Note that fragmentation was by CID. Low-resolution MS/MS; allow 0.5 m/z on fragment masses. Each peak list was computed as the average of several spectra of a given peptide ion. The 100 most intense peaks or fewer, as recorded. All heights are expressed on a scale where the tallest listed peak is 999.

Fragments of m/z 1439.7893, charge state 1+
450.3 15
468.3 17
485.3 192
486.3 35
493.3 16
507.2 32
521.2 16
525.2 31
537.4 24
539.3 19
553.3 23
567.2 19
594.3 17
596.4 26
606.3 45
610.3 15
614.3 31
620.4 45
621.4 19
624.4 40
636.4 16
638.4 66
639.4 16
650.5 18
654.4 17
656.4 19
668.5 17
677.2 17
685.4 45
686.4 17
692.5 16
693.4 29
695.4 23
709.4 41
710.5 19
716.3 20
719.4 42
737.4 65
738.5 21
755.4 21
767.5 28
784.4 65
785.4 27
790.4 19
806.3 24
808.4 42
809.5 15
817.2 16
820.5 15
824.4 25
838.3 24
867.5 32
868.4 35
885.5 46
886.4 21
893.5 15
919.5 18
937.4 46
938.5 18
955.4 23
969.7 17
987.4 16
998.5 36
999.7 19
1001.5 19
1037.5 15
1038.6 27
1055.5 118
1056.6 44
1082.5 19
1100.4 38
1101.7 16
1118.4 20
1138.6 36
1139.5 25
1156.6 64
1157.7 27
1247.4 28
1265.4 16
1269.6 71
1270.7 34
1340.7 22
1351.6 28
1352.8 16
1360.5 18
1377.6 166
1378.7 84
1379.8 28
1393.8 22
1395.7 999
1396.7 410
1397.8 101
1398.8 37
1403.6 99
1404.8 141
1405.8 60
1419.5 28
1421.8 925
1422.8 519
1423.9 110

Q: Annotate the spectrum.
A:
* 485.3 = y3
* 1055.5 = y9
* 1421.8 = precursor-18
* 486.3 = y3 iso1
* 1056.6 = y9 iso1

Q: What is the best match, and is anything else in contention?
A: VALTGLTVAEYFR (confidence 0.99)

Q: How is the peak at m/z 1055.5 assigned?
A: m/z 1055.5 is identified as y9, representing the last 9 residues (GLTVAEYFR), charge 1+.